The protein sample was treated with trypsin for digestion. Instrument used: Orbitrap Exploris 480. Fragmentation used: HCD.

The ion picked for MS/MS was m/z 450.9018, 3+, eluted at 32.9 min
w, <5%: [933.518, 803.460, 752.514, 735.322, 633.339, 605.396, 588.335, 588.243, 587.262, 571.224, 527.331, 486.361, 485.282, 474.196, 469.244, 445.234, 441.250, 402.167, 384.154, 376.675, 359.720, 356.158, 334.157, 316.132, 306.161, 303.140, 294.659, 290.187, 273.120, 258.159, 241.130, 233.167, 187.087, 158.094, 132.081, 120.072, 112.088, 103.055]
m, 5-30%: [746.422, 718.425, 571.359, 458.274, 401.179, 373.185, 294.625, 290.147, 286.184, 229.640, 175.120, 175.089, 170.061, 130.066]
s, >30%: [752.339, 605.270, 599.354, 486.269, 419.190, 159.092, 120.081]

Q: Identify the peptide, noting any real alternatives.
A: TRDLLFWEDR [99%]

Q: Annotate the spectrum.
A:
- imm. R-NH3, 112.088
- imm. F, 120.081
- y1-NH3, 158.094
- imm. W, 159.092
- y1, 175.120
- b2-NH3, 241.130
- b2, 258.159
- y2-NH3, 273.120
- y2, 290.147
- y4-NH3++, 294.625
- y4++, 303.140
- internal FW-CO, 306.161
- internal WE, 316.132
- internal FW, 334.157
- b3-NH3, 356.158
- b3, 373.185
- y5++, 376.675
- y3-H2O, 401.179
- y3-NH3, 402.167
- y3, 419.190
- a4, 458.274
- b4-NH3, 469.244
- b4, 486.269
- a5, 571.359
- y4-H2O, 587.262
- y4-NH3, 588.243
- b5, 599.354
- y4, 605.270
- a6, 718.425
- b6, 746.422
- y5, 752.339

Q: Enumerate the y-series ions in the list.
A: y1, y2, y3, y4 and y5.